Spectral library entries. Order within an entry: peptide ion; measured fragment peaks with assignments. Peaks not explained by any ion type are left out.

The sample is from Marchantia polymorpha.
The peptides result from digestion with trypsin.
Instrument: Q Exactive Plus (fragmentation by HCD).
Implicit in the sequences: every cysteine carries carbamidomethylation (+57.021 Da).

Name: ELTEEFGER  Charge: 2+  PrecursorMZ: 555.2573
102.055 170 a1
120.081 77 imm F
175.119 237 y1
187.071 40 internal GE
203.102 174 internal TE-CO
213.087 134 internal TE-H2O
215.139 999 a2
225.123 203 b2-H2O
231.097 268 internal TE
241.081 51 internal EE-H2O
243.134 229 b2
259.092 51 internal EE
304.161 49 y2
326.172 237 b3-H2O
342.129 39 internal TEE-H2O
360.141 113 internal TEE
361.180 418 y3
425.191 92 y7-H2O++
434.195 54 y7++
455.211 52 b4-H2O
491.226 39 y4-NH3
508.251 698 y4
619.284 97 y5-H2O
637.293 738 y5
748.325 121 y6-H2O
766.336 524 y6
867.383 985 y7
Assignment confidence: 99%

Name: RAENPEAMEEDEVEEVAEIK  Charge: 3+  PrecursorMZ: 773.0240
102.055 326 imm E
104.053 354 imm M
129.102 97 y1-H2O
130.086 130 y1-NH3
147.112 305 y1
201.087 71 internal AE
201.123 93 internal EV-CO
227.102 98 internal PE
229.118 110 internal EV
241.081 111 internal EE-H2O
245.076 239 internal ED
259.092 203 internal EE
260.196 310 y2
261.090 181 internal ME
284.645 77 b5++
298.138 72 internal PEA
340.653 105 b6-NH3++
349.166 265 b6++
356.108 146 internal EED-H2O
357.187 90 b3
358.159 79 internal EVE
371.228 156 y3-H2O
374.118 137 internal EED
384.684 285 b7++
389.237 251 y3
460.275 391 y4
471.230 546 b4
514.727 91 b9++
559.342 210 y5
688.385 273 y6
697.325 535 b6
740.364 80 a7
768.361 999 b7
799.423 85 y7-H2O
817.428 595 y7
871.410 107 a8
899.401 553 b8
916.496 308 y8
1028.440 292 b9
1045.539 138 y9
1157.482 118 b10
1160.564 259 y10
1272.512 141 b11
1289.609 173 y11
1401.560 222 b12
1418.645 107 y12
Assignment confidence: 99%

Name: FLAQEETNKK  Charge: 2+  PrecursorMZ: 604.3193
101.071 42 imm Q
120.081 641 imm F
129.102 165 y1-H2O
130.086 46 y1-NH3
147.112 91 y1
157.133 18 internal LA-CO
185.128 22 internal LA
200.103 83 internal AQ
233.164 999 a2
243.145 24 internal NK
258.108 18 internal QE
261.159 554 b2
275.207 38 y2
329.143 20 internal AQE
332.196 71 b3
344.191 22 internal TNK
389.248 47 y3
429.717 56 y7-H2O++
430.208 94 y7-NH3++
438.723 63 y7++
460.252 19 b4
474.242 377 y8++
490.298 94 y4
530.784 181 y9++
595.806 42 precursor-NH3++
601.329 18 y5-H2O
619.339 102 y5
730.369 40 y6-H2O
731.351 16 y6-NH3
748.380 250 y6
819.381 17 b7
858.432 48 y7-H2O
859.414 115 y7-NH3
876.439 190 y7
929.467 39 y8-H2O
930.453 70 y8-NH3
947.476 772 y8
1060.562 52 y9
1061.530 15 b9
Assignment confidence: 99%

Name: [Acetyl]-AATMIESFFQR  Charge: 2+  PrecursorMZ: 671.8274
104.053 149 imm M
120.080 173 imm F
175.119 205 y1
185.091 332 b2
258.143 130 a3
268.128 992 b3-H2O
286.139 656 b3
303.178 117 y2
399.170 549 b4-H2O
417.178 352 b4
450.244 224 y3
597.312 152 y4
684.342 657 y5
813.384 999 y6
926.472 980 y7
1057.496 328 y8
Assignment confidence: 99%

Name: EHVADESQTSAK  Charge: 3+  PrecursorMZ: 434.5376
101.071 380 imm Q
102.055 665 a1
110.071 132 imm H
129.102 645 y1-H2O
130.086 327 y1-NH3
143.118 102 internal VA-CO
147.113 952 y1
171.112 95 internal VA
216.098 164 internal SQ
218.150 406 y2
249.098 663 b2-H2O
258.643 120 y5-H2O++
267.108 807 b2
302.158 91 y6-H2O++
302.650 108 y6-NH3++
305.182 491 y3
348.165 341 b3-H2O
366.177 613 b3
406.229 999 y4
419.203 211 b4-H2O
437.214 194 b4
516.279 171 y5-H2O
517.262 581 y5-NH3
534.228 341 b5-H2O
534.289 240 y5
552.241 561 b5
603.306 134 y6-H2O
604.295 98 y6-NH3
621.321 372 y6
663.274 110 b6-H2O
681.283 372 b6
750.301 120 b7-H2O
Assignment confidence: 99%